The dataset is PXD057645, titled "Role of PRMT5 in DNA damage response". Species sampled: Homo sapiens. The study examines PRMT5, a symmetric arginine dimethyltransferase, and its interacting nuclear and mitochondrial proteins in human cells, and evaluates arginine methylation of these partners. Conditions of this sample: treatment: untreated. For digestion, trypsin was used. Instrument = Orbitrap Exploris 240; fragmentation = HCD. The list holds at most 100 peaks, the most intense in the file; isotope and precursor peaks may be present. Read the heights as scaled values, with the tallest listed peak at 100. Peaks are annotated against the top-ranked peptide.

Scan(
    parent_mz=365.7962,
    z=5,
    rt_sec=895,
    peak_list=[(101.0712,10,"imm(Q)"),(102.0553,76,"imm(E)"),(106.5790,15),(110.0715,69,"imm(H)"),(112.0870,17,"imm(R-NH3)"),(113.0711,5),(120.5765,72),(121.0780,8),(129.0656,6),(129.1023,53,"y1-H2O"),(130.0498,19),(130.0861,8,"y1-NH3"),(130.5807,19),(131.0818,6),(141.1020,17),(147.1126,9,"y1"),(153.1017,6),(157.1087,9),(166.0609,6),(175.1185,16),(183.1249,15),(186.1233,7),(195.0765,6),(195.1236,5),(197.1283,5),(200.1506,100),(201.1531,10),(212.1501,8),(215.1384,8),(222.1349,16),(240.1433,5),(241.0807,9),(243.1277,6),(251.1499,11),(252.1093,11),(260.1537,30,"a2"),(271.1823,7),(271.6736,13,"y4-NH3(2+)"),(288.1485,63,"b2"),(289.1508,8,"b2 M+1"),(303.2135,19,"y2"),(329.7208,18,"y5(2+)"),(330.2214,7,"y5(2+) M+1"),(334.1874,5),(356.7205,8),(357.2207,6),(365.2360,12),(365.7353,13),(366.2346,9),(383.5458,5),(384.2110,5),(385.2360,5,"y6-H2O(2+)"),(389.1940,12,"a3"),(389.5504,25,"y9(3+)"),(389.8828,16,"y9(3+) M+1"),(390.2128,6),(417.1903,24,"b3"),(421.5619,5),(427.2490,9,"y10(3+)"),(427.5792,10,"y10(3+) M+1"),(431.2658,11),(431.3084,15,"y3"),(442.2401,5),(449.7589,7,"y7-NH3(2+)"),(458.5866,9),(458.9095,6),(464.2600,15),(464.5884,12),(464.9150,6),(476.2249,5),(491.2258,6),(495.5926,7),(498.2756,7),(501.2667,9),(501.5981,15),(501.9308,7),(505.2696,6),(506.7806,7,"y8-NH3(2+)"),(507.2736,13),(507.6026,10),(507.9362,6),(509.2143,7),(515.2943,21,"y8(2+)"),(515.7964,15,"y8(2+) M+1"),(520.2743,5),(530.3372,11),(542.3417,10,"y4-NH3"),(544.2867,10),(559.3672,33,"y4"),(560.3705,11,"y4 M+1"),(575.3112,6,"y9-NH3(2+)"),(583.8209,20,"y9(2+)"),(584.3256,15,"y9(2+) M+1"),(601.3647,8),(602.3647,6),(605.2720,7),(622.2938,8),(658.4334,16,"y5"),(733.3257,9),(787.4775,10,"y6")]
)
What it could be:
  RMEELHNQEVQKRK (confident, 99%)
Molecular formula: C75H129N27O24S
Calculated mass: 1823.9424 Da
Precursor error: +1.2 ppm
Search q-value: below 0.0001
Taxon: Homo sapiens
Residues whose order the peaks leave open: R1-M2, N7-Q8